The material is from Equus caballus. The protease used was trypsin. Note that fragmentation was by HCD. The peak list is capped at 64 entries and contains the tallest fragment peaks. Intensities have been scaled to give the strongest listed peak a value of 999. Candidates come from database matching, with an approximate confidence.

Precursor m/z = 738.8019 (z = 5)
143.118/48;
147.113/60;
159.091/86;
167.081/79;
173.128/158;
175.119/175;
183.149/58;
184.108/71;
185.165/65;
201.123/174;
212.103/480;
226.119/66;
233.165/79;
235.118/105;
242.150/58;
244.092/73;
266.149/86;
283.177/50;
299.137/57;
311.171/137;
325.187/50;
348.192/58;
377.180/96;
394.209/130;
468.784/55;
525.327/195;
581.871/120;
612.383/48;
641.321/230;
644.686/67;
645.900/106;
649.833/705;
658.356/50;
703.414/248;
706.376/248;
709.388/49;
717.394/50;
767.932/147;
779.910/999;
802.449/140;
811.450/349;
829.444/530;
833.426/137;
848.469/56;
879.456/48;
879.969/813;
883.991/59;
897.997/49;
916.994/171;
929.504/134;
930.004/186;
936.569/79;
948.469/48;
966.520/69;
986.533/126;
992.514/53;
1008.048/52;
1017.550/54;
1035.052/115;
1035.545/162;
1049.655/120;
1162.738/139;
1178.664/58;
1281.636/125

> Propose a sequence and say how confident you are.
KVEVRPQVLIQDESPNVTVFIPPRDAFTGPGQR (99%)

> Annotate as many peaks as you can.
int. VT-CO 173.128
y1 175.119
int. PN-CO 184.108
int. VT 201.123
int. PN 212.103
int. PQ 226.119
int. IQ 242.150
int. QD 244.092
int. SPN 299.137
int. PNV 311.171
int. PQV 325.187
int. TVF 348.192
int. AFTG 377.180
b8(2+) 468.784
b9(2+) 525.327
b10(2+) 581.871
b5 612.383
y12-NH3(2+) 641.321
b17(3+) 644.686
b11(2+) 645.900
y12(2+) 649.833
int. PNVTVF 658.356
b12(2+) 703.414
y13(2+) 706.376
b13(2+) 767.932
y14(2+) 779.910
b14-H2O(2+) 802.449
b14(2+) 811.450
y15(2+) 829.444
y8 833.426
y16(2+) 879.969
b16(2+) 916.994
y17(2+) 929.504
y17(2+) 13C 930.004
b8 936.569
y18(2+) 986.533
b18-H2O(2+) 1008.048
y19(2+) 1035.052
y19(2+) 13C 1035.545
b9 1049.655
b10 1162.738
y12-NH3 1281.636

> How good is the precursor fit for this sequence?
Calculation gives m/z 738.8011, hence an error of +1.1 ppm.

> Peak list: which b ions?
b5, b8, b9, b10, b11, b12, b13, b14, b16 and b17.

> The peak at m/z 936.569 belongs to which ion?
At m/z 936.569: b8, corresponding to the first 8 residues (KVEVRPQV), charge 1+.

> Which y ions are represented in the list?
y1, y8, y12, y13, y14, y15, y16, y17, y18 and y19.